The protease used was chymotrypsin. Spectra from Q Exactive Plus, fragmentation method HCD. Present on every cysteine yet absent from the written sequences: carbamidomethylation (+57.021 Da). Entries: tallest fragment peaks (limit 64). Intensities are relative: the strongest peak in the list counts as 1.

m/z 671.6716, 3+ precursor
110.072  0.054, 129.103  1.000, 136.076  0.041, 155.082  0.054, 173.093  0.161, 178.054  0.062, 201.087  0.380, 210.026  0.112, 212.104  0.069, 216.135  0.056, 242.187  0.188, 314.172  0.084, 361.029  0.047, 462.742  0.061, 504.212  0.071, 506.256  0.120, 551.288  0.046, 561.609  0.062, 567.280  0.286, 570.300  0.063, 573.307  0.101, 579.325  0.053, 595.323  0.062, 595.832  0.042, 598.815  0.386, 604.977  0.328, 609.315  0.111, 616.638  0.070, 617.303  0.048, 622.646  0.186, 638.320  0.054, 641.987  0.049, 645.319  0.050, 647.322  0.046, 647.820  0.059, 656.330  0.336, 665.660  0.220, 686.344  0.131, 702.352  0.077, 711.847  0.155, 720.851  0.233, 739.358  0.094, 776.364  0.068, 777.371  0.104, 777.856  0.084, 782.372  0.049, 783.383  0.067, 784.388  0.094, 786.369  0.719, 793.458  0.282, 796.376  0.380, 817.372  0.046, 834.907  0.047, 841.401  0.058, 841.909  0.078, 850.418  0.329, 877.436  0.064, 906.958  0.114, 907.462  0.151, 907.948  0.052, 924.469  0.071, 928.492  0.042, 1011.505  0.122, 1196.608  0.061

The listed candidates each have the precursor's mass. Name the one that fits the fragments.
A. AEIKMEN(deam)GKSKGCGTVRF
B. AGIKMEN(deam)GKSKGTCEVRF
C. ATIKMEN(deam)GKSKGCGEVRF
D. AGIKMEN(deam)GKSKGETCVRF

A: AEIKMEN(deam)GKSKGCGTVRF.

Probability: 90%
Peak labels: y5 (579.325) | y6 (739.358) | y7 (796.376) | y8 (924.469) | y8(2+) (462.742) | y9 (1011.505) | y9(2+) (506.256) | y10(2+) (570.300) | y11 (1196.608) | y11(2+) (598.815) | y12(2+) (656.330) | y13(2+) (720.851) | y14(2+) (786.369) | y15(2+) (850.418) | y15(3+) (567.280) | y16(2+) (906.958) | y16(3+) (604.977) | b2 (201.087) | b3 (314.172) | b5 (573.307) | b6 (702.352) | b7 (817.372) | b11(2+) (609.315) | y12-H2O(2+) (647.322) | y12-NH3(2+) (647.820) | y13-H2O(2+) (711.847) | y14-H2O(2+) (777.371) | y14-NH3(2+) (777.856) | y15-H2O(2+) (841.401) | y15-NH3(2+) (841.909) | a2 (173.093) | p-H2O(3+) (665.660) | internal KS (216.135) | internal IK (242.187) | internal KMEN(deam) (504.212) | y16(2+) 13C (907.462)